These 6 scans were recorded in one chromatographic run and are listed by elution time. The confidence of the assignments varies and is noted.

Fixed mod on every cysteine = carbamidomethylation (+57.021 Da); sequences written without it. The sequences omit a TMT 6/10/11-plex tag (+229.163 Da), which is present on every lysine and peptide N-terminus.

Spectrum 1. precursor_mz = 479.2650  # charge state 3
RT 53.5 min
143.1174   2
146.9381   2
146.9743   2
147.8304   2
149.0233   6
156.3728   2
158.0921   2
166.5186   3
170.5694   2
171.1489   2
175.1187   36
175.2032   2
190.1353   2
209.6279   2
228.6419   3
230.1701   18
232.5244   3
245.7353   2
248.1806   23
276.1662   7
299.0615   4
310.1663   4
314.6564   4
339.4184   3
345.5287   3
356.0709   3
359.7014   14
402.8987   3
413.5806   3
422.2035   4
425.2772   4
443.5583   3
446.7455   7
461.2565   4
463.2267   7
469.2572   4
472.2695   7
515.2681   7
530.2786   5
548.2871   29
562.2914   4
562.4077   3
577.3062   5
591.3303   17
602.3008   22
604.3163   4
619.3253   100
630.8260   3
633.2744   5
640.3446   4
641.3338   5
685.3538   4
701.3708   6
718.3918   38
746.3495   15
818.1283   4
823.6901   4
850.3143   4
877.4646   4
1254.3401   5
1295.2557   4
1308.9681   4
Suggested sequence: SSGSAVVSGGSRR - 99%
Peak labels:
* 158.09 = y(1)-17
* 175.12 = y(1)
* 209.63 = y(3)^2
* 230.17 = intact tag
* 310.17 = y(6)^2
* 359.70 = y(7)^2
* 461.26 = b(3)
* 515.27 = y(5)-17
* 530.28 = b(4)-18
* 548.29 = b(4)
* 591.33 = a(5)
* 602.30 = y(6)-17
* 619.33 = b(5)
* 701.37 = y(7)-17
* 718.39 = b(6)

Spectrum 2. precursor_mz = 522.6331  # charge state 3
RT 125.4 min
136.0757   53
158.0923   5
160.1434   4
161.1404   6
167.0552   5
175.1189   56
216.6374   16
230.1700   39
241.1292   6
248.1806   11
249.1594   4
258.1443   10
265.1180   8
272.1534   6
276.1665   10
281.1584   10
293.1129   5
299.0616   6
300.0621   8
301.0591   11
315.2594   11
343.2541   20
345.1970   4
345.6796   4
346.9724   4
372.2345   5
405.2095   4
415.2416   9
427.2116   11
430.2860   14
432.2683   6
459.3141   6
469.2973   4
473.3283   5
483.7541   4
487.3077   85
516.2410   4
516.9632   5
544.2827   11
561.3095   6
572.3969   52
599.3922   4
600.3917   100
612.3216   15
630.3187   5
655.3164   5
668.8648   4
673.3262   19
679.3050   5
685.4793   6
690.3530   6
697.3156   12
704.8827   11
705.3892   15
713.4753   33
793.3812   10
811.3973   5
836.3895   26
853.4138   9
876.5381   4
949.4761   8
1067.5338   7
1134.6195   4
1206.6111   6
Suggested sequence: ISGLIYEETRGV - 90%
Peak labels:
* 136.08 = imm Y
* 216.64 = y(4)^2
* 230.17 = intact tag
* 258.14 = SGL internal
* 265.12 = YE-28 internal
* 272.15 = y(5)-18^2
* 281.16 = y(5)^2
* 293.11 = YE internal
* 315.26 = a(1)
* 343.25 = b(1)
* 345.68 = y(6)^2
* 427.21 = y(7)^2
* 430.29 = b(2)
* 432.27 = y(4)
* 459.31 = a(3)
* 469.30 = b(3)-18
* 483.75 = y(8)^2
* 487.31 = b(3)
* 516.96 = precursor-17^3
* 544.28 = y(5)-17
* 561.31 = y(5)
* 572.40 = a(4)
* 600.39 = b(4)
* 612.32 = y(11)^2
* 673.33 = y(6)-17
* 690.35 = y(6)
* 713.48 = b(5)
* 836.39 = y(7)-17
* 853.41 = y(7)
* 876.54 = b(6)
* 949.48 = y(8)-17
* 1134.62 = b(8)
* 1206.61 = y(11)-17

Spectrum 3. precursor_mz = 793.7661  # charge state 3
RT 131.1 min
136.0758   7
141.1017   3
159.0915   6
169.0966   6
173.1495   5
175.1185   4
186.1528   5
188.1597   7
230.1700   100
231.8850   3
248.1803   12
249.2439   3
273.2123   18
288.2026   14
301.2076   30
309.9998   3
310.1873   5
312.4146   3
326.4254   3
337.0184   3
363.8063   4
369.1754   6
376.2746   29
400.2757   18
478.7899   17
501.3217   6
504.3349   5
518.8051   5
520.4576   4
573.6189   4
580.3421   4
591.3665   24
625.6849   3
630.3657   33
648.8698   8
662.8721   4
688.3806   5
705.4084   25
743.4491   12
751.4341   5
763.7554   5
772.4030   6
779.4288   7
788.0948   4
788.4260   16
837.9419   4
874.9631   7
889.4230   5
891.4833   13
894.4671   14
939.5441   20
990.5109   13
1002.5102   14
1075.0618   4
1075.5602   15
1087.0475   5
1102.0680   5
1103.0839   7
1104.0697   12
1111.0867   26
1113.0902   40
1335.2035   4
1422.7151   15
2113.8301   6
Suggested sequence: AVTELGRPAAEYWNSQK isolated at M+1 - 99%
Peak labels:
* 136.08 = imm Y
* 141.10 = PA-28 internal
* 159.09 = imm W
* 169.10 = PA internal
* 230.17 = intact tag
* 273.21 = a(1)
* 301.21 = b(1)
* 369.18 = PAAE internal
* 376.27 = y(1)
* 400.28 = b(2)
* 478.79 = b(7)^2
* 501.32 = b(3)
* 504.33 = y(2)
* 518.81 = b(8)-17^2
* 591.37 = y(3)
* 630.37 = b(4)
* 662.87 = b(11)^2
* 688.38 = y(4)-17
* 705.41 = y(4)
* 743.45 = b(5)
* 874.96 = y(13)^2
* 891.48 = y(5)
* 894.47 = b(14)^2
* 939.54 = b(7)-17
* 1422.72 = y(10)

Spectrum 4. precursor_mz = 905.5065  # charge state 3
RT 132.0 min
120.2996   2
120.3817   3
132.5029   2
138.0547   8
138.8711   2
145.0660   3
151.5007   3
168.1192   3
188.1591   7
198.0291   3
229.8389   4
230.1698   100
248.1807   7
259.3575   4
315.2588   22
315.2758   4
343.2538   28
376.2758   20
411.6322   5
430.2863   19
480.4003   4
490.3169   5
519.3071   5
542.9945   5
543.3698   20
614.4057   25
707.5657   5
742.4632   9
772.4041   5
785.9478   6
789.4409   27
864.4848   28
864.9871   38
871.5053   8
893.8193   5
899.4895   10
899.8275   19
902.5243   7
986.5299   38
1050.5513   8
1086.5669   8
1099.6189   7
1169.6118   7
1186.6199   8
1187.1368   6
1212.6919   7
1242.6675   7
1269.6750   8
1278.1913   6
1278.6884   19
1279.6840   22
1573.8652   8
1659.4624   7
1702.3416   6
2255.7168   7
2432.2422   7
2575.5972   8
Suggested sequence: LSLAQEDLISNRNQIGNQNK isolated at M+1 - 98%
Peak labels:
* 230.17 = intact tag
* 315.26 = a(1)
* 343.25 = b(1)
* 376.28 = y(1)
* 430.29 = b(2)
* 490.32 = y(2)
* 543.37 = b(3)
* 614.41 = b(4)
* 742.46 = b(5)
* 789.44 = y(5)
* 864.48 = y(13)^2
* 864.99 = y(13)^2 M+1
* 871.51 = b(6)
* 899.49 = precursor-17^3
* 899.83 = precursor-17^3 M+1
* 902.52 = y(6)
* 986.53 = b(7)
* 1050.55 = y(16)^2
* 1099.62 = b(8)
* 1169.61 = b(19)^2
* 1212.69 = b(9)

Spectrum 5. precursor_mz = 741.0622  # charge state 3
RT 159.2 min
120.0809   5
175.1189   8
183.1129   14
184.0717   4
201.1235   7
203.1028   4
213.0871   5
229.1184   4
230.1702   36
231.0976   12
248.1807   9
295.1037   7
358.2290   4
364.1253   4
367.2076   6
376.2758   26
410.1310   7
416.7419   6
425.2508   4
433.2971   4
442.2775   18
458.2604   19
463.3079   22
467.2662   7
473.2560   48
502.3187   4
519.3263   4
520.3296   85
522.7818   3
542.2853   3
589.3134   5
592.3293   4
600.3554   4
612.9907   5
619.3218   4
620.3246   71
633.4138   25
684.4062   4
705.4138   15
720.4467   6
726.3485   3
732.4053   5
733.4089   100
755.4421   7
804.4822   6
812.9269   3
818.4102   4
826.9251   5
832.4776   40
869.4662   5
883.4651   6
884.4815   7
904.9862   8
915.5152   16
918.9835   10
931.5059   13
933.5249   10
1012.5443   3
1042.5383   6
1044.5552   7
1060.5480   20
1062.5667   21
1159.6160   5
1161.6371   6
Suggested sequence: GADFLVTEVEN(-17.03)GGSLGSK - 70%
Peak labels:
* 120.08 = imm F
* 183.11 = VT-18 internal
* 201.12 = VT internal
* 203.10 = TE-28 internal
* 213.09 = TE-18 internal
* 229.12 = EV internal
* 230.17 = intact tag
* 231.10 = TE internal
* 358.23 = b(2)
* 376.28 = y(1)
* 463.31 = y(2)
* 473.26 = b(3)
* 502.32 = y(3)-18
* 520.33 = y(3)
* 592.33 = a(4)
* 620.32 = b(4)
* 633.41 = y(4)
* 705.41 = a(5)
* 720.45 = y(5)
* 733.41 = b(5)
* 804.48 = a(6)
* 832.48 = b(6)
* 915.52 = b(7)-18
* 931.51 = y(8)
* 933.52 = b(7)
* 1042.54 = y(9)-18
* 1044.56 = b(8)-18
* 1060.55 = y(9)
* 1062.57 = b(8)
* 1159.62 = y(10)
* 1161.64 = b(9)

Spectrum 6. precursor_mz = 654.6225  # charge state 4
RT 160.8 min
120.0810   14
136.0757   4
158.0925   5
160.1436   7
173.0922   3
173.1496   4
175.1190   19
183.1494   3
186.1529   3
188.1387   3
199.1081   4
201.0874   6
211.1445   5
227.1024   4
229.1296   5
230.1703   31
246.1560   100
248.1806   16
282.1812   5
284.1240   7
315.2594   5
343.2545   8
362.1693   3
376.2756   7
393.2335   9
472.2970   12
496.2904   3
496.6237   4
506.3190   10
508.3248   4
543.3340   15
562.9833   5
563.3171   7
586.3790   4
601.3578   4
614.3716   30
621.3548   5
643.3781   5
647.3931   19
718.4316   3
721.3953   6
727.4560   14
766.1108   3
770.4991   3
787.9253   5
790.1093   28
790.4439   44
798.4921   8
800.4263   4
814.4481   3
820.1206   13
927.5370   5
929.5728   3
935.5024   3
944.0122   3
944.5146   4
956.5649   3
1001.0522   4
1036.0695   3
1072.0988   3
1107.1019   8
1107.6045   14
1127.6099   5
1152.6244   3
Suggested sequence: LEAAIAEAEERGELALKDAR isolated at M+2 - 99%
Peak labels:
* 158.09 = y(1)-17
* 173.09 = EA-28 internal
* 175.12 = y(1)
* 201.09 = EA internal
* 229.13 = y(2)-17
* 230.17 = intact tag
* 246.16 = y(2)
* 315.26 = a(1)
* 343.25 = b(1)
* 472.30 = b(2)
* 496.29 = y(11)^3
* 496.62 = y(11)^3 M+1
* 508.32 = y(7)^2
* 543.33 = b(3)
* 562.98 = y(13)^3
* 563.32 = y(13)^3 M+1
* 586.38 = a(4)
* 601.36 = y(9)^2
* 614.37 = b(4)
* 727.46 = b(5)
* 770.50 = a(6)
* 790.11 = b(18)^3
* 790.44 = b(18)^3 M+1
* 798.49 = b(6)
* 927.54 = b(7)
* 935.50 = y(15)-17^2
* 944.01 = y(15)^2
* 944.51 = y(15)^2 M+1
* 1036.07 = y(17)^2
* 1127.61 = b(9)

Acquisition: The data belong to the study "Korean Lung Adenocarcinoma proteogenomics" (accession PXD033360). Biological source: Homo sapiens. Experimental condition: material: lung tissue; clinical group: never-smoker lung adenocarcinoma without EGFR or ALK alteration; extract: tryptic peptides, high-pH reversed-phase fraction, global proteome; fraction: 6. The peptides result from digestion with trypsin. Setup: Q Exactive, HCD.